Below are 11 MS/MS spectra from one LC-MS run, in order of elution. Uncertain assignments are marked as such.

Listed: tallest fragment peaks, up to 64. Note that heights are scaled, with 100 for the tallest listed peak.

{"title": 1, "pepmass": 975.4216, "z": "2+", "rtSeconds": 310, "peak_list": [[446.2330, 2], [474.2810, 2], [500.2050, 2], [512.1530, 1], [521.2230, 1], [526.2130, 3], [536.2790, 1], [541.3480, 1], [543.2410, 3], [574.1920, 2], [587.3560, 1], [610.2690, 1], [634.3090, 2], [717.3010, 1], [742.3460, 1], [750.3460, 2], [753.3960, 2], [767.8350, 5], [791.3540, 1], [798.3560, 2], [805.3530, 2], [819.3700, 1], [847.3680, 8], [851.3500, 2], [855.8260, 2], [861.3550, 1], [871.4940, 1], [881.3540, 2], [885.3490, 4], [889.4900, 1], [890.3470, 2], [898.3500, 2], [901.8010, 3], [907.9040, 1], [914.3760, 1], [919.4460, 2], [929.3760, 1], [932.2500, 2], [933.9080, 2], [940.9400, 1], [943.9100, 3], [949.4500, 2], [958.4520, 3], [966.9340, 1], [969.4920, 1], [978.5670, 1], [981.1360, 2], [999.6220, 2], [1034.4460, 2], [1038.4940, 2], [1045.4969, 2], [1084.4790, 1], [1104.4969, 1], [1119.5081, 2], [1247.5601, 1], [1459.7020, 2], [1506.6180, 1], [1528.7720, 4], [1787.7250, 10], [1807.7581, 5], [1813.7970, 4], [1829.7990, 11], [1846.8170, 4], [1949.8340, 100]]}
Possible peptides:
1. AADPSTC[+71.0371]EPTTC[+57.0215]QAPDSK | weak
Labelled peaks: 446.2330 y4, 543.2410 b6, 717.3010 b7, 805.3530 y7, 1104.4969 y10, 1807.7581 y16, 1949.8340 prec

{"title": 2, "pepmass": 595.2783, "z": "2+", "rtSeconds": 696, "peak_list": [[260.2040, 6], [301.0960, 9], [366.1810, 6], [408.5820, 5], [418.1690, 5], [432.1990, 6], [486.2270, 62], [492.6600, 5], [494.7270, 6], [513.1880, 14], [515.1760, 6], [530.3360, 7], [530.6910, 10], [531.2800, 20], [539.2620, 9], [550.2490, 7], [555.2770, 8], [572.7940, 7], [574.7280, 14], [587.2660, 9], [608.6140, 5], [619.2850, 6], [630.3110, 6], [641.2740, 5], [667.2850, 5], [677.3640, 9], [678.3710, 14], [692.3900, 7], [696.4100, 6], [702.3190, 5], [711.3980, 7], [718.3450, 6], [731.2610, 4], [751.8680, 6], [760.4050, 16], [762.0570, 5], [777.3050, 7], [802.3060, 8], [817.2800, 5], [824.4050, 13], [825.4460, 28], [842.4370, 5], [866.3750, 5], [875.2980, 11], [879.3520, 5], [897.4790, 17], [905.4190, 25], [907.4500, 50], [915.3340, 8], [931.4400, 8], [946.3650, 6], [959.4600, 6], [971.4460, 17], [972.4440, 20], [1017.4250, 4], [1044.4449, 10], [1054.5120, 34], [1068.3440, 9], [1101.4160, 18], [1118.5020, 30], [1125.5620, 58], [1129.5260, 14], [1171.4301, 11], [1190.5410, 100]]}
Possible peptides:
1. AFMM[+31.9898]M[+15.9949]AAQIK | moderate
2. AFM[+31.9898]MM[+15.9949]AAQIK | very weak
Labelled peaks for the leading candidate: 260.2040 y2, 486.2270 y8++, 513.1880 b4, 530.3360 y5, 677.3640 y6, 731.2610 b6, 802.3060 b7, 907.4500 y8-CH4SO, 971.4460 y8, 972.4440 y8 iso1, 1054.5120 y9-CH4SO, 1118.5020 y9

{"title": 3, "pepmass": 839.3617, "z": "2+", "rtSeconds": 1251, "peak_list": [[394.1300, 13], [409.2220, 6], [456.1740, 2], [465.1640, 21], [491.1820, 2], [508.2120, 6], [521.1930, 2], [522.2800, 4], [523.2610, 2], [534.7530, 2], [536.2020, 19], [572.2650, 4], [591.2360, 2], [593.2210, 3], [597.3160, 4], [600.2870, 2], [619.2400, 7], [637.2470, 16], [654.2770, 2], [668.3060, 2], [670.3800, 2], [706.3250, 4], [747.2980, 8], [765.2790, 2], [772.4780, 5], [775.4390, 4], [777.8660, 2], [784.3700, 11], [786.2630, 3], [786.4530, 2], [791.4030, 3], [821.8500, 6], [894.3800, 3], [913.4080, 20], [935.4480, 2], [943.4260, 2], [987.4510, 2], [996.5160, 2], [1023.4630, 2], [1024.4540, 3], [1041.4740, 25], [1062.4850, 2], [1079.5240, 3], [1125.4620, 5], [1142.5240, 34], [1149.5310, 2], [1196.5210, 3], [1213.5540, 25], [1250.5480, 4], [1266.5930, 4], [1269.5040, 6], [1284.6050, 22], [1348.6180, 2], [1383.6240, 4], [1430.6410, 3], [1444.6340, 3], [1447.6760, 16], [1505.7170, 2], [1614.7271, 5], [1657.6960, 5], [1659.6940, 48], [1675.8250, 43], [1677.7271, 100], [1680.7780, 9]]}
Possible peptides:
1. DDYAATQQ[+0.9840]DM[+15.9949]LYAR | very strong
Labelled peaks: 394.1300 b3, 409.2220 y3, 465.1640 b4, 536.2020 b5, 619.2400 b6-H2O, 637.2470 b6, 747.2980 b7-H2O, 784.3700 y6, 913.4080 y7, 1023.4630 y8-H2O, 1024.4540 y8-NH3, 1041.4740 y8, 1142.5240 y9, 1196.5210 y10-NH3, 1213.5540 y10, 1266.5930 y11-H2O, 1269.5040 b11, 1284.6050 y11, 1430.6410 y12-NH3, 1447.6760 y12, 1677.7271 prec

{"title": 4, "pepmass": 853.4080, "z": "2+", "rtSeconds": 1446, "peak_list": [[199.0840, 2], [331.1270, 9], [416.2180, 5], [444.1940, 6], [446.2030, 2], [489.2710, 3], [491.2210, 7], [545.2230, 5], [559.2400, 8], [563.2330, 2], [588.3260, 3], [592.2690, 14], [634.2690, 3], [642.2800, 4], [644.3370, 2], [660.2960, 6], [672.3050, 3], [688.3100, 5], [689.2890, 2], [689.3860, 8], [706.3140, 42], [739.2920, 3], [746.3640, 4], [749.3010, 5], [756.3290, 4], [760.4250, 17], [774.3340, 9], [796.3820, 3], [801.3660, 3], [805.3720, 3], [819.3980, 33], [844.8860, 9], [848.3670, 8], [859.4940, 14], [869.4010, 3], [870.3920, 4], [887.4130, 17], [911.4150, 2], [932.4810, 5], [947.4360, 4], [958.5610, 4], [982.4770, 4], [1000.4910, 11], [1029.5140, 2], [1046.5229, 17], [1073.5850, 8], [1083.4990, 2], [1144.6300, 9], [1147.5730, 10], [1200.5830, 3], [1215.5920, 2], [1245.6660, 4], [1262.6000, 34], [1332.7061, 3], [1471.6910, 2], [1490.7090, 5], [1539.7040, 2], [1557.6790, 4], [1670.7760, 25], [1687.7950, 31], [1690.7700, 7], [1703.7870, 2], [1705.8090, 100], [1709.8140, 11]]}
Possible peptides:
1. NTDIDTNLINTNSN[+0.9840]R | weak
2. NTDIDTNLINTN[+0.9840]SNR | weak
Labelled peaks for the leading candidate: 331.1270 b3, 491.2210 y4, 559.2400 b5, 592.2690 y5, 642.2800 b6-H2O, 688.3100 y6-H2O, 689.2890 y6-NH3, 706.3140 y6, 774.3340 b7, 796.3820 y14++, 819.3980 y7, 844.8860 prec-NH3++, 869.4010 b8-H2O, 870.3920 b8-NH3, 887.4130 b8, 932.4810 y8, 982.4770 b9-H2O, 1000.4910 b9, 1046.5229 y9, 1147.5730 y10, 1215.5920 b11, 1262.6000 y11, 1490.7090 y13, 1705.8090 prec

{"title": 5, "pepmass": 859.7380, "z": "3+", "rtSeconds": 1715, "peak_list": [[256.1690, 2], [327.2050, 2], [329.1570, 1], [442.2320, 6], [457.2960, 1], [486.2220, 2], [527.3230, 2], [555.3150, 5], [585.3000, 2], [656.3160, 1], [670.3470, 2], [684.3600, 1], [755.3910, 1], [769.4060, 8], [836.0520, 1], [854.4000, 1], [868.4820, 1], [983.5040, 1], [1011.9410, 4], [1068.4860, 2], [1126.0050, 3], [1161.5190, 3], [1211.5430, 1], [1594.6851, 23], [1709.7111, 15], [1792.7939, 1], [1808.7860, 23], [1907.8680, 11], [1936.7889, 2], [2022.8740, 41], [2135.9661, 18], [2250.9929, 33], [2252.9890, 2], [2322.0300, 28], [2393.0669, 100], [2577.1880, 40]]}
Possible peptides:
1. AIAADIDVVDGPNDEGEM[+31.9898]FERPGK | very weak
Labelled peaks: 256.1690 b3, 327.2050 b4, 442.2320 b5, 457.2960 y4, 527.3230 a6, 555.3150 b6, 670.3470 b7, 769.4060 b8, 836.0520 y23+++, 868.4820 b9, 983.5040 b10, 1011.9410 y18++, 1068.4860 y19++, 1126.0050 y20++, 1161.5190 y21++, 1211.5430 y10, 1594.6851 y14, 1709.7111 y15, 1808.7860 y16, 1907.8680 y17, 2022.8740 y18, 2135.9661 y19, 2250.9929 y20, 2322.0300 y21, 2393.0669 y22, 2577.1880 prec

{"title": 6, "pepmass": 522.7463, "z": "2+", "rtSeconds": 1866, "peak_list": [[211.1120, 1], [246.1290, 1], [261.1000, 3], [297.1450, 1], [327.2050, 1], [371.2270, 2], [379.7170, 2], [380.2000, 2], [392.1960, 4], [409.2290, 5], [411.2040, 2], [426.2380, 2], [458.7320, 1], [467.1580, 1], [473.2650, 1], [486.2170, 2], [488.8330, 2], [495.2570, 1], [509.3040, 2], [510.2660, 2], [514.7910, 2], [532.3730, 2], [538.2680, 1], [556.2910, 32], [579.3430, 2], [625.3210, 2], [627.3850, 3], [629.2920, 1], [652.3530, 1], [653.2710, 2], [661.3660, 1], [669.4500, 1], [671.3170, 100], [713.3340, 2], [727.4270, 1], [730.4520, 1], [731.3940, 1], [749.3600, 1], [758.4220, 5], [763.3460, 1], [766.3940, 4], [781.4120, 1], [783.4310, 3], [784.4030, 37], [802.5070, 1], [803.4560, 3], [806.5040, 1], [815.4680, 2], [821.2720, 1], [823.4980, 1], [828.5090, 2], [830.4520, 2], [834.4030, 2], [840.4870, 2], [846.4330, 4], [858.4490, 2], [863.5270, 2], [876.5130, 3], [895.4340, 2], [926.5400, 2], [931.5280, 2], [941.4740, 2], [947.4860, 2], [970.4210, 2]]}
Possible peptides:
1. EMIN[+0.9840]FFSR | very weak
Labelled peaks: 392.1960 y3-NH3, 538.2680 y4-H2O, 556.2910 y4, 671.3170 y5, 766.3940 y6-H2O, 784.4030 y6

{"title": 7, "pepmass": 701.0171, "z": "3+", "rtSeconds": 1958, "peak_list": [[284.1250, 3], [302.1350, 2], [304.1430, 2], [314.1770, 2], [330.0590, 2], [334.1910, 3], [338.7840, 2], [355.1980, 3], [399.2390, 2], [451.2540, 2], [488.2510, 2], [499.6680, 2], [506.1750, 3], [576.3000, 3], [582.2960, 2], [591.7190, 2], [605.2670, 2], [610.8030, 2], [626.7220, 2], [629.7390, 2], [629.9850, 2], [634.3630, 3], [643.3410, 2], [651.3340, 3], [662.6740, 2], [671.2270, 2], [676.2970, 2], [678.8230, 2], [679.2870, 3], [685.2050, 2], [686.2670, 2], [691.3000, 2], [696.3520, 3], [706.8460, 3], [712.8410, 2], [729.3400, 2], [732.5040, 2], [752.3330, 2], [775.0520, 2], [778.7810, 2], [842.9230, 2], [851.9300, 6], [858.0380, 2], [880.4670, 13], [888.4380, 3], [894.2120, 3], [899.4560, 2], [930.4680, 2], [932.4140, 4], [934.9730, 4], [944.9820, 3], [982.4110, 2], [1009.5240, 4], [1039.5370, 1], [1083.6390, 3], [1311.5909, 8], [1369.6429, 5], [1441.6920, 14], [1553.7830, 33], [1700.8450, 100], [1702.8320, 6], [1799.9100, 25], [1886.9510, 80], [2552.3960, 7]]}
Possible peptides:
1. DVSVFLAW[+31.9898]AAEPEHDVRK | weak
Labelled peaks: 284.1250 b3-H2O, 302.1350 b3, 576.3000 y10++, 643.3410 b6-H2O, 662.6740 y17+++, 880.4670 y7, 934.9730 y16-H2O++, 1009.5240 y8, 1369.6429 y11, 1553.7830 y13, 1700.8450 y14, 1799.9100 y15, 1886.9510 y16

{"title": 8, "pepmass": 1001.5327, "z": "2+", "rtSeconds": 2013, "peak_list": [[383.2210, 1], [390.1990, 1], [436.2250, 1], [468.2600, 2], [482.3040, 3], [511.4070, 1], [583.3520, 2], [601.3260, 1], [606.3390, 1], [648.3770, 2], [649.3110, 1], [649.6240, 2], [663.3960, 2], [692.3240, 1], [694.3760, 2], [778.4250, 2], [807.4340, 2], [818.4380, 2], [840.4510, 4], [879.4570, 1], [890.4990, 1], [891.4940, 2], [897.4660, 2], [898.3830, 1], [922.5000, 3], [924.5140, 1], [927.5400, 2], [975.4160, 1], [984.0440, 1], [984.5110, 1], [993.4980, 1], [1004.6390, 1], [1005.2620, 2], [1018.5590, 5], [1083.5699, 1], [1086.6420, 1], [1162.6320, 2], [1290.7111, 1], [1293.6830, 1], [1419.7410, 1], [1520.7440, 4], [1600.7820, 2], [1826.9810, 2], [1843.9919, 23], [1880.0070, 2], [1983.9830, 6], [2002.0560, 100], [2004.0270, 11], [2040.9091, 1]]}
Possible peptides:
1. SAPLLTEQGSGAEILVTGMK | strong
Labelled peaks: 436.2250 y4, 482.3040 b5, 583.3520 b6, 648.3770 y6, 694.3760 b7-H2O, 840.4510 b8, 879.4570 b9-H2O, 890.4990 y8, 897.4660 b9, 922.5000 y18++, 984.5110 b10, 1018.5590 y10, 1162.6320 y12, 1419.7410 y14, 1520.7440 y15, 1826.9810 y18-NH3, 1843.9919 y18, 2002.0560 prec

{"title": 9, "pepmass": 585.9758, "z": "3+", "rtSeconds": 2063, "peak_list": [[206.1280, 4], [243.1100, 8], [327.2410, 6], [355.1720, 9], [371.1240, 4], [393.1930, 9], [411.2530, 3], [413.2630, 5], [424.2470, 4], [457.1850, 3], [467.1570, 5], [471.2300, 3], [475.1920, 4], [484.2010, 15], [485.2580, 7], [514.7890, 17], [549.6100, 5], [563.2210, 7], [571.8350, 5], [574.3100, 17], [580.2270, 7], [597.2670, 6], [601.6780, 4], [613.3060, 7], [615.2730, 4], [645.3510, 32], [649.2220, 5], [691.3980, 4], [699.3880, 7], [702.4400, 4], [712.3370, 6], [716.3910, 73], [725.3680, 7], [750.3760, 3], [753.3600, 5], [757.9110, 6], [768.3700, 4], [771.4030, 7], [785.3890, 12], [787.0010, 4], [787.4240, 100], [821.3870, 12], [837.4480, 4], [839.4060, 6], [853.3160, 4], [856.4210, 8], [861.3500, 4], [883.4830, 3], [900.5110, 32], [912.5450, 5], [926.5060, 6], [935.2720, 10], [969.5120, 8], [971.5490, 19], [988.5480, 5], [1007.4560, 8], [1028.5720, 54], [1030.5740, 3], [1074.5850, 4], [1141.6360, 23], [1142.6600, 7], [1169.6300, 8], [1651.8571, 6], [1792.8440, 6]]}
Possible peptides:
1. NQN[+0.9840]GSILGAIAAAYHVR | strong
Labelled peaks: 206.1280 y3++, 243.1100 b2, 411.2530 y3, 514.7890 y10++, 574.3100 y4, 597.2670 b6-H2O, 615.2730 b6, 645.3510 y5, 691.3980 y14-NH3++, 716.3910 y6, 785.3890 b8, 787.4240 y7, 839.4060 b9-NH3, 856.4210 b9, 883.4830 y8-NH3, 900.5110 y8, 969.5120 b10, 971.5490 y9, 1028.5720 y10

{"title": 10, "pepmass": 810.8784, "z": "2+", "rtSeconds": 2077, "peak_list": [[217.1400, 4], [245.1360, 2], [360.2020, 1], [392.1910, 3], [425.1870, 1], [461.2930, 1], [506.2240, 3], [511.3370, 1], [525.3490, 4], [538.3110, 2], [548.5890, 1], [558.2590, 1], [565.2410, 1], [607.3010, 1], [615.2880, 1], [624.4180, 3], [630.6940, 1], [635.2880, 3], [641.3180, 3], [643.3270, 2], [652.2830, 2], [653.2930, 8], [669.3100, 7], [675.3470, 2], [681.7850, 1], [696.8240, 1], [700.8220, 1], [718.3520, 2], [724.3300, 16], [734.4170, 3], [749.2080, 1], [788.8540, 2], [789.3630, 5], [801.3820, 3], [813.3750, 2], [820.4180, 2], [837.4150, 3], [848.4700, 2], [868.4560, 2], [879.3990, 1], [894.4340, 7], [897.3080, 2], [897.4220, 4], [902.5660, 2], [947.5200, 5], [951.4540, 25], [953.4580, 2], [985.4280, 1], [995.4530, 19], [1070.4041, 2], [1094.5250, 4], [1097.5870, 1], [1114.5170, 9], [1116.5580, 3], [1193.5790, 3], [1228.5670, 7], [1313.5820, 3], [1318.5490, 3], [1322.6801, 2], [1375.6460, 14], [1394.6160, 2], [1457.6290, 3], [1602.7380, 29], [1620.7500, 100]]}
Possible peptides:
1. MIFNYGGIAFTDDR isolated at M+1 | very strong
Labelled peaks: 217.1400 a2, 245.1360 b2, 425.1870 internal FNY, 506.2240 y4, 635.2880 y5-H2O, 641.3180 a5, 652.2830 b5-NH3, 653.2930 y5, 669.3100 b5, 724.3300 y6, 801.3820 prec-H2O++, 837.4150 y7, 894.4340 y8, 951.4540 y9, 1114.5170 y10, 1228.5670 y11, 1375.6460 y12

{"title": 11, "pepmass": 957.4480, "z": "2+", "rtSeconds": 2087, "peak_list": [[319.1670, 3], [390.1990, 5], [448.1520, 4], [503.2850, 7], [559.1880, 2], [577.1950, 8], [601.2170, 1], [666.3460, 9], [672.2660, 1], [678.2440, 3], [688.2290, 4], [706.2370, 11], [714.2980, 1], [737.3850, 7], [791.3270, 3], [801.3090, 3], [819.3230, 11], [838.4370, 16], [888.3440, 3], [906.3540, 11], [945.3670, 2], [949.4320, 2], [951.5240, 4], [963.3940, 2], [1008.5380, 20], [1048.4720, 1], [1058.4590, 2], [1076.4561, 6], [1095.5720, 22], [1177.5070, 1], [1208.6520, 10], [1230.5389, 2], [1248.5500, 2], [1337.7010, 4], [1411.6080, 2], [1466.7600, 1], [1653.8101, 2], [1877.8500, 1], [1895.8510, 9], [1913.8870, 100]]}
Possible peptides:
1. SC[+71.0371]ADEELSGITAYLADGK | moderate
Labelled peaks: 390.1990 y4, 448.1520 b4, 503.2850 y5, 559.1880 b5-H2O, 577.1950 b5, 666.3460 y6, 678.2440 a6, 688.2290 b6-H2O, 706.2370 b6, 737.3850 y7, 791.3270 a7, 801.3090 b7-H2O, 819.3230 b7, 838.4370 y8, 888.3440 b8-H2O, 906.3540 b8, 945.3670 b9-H2O, 951.5240 y9, 1008.5380 y10, 1048.4720 a10, 1058.4590 b10-H2O, 1076.4561 b10, 1095.5720 y11, 1177.5070 b11, 1208.6520 y12, 1230.5389 b12-H2O, 1248.5500 b12, 1337.7010 y13, 1411.6080 b13, 1913.8870 prec

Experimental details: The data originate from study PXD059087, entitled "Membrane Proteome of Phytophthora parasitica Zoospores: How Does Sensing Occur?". Sample from Phytophthora nicotianae. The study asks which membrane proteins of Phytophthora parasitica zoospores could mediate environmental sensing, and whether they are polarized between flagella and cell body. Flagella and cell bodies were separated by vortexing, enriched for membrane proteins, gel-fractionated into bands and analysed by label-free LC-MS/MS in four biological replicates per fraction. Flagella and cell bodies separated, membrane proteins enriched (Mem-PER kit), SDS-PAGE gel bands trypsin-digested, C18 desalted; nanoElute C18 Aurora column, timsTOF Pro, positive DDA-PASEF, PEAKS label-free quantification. Conditions of this sample: material: zoospore flagella membrane fraction; time: zoospore stage; medium: V8 liquid medium, then 2% water agar for 7 days, zoospores released in water; extract: membrane-enriched (Mem-PER), SDS-PAGE gel band in-gel tryptic digest. Digestion was done with trypsin. These spectra were measured on timsTOF Pro.